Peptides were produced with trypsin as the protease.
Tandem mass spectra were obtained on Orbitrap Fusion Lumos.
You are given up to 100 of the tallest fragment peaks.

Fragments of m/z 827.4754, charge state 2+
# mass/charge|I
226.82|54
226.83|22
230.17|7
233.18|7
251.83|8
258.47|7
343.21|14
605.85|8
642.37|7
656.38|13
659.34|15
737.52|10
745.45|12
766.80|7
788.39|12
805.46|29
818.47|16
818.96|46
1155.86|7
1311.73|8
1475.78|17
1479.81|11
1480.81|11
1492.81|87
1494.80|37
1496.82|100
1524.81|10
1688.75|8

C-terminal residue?
Arginine, symbol R.

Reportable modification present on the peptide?
Yes - a TMTpro tag on the N-terminus and a TMTpro tag on K1.

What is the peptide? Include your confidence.
[+304.2071]-K[+304.2071]EETNTPAR
Confidence in the match: 99%

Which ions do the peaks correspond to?
818.96,precursor-NH3²⁺
818.47,precursor-H2O²⁺
659.34,y6
343.21,y3
656.38,b6²⁺
788.39,y7
1480.81,b8 iso1
1479.81,b8
737.52,b1
605.85,b5²⁺
1311.73,b6

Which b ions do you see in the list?
b1, b5, b6 and b8.

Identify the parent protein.
RNA polymerase sigma factor SigA (rpoD, Q6MR57), residues 226 to 234.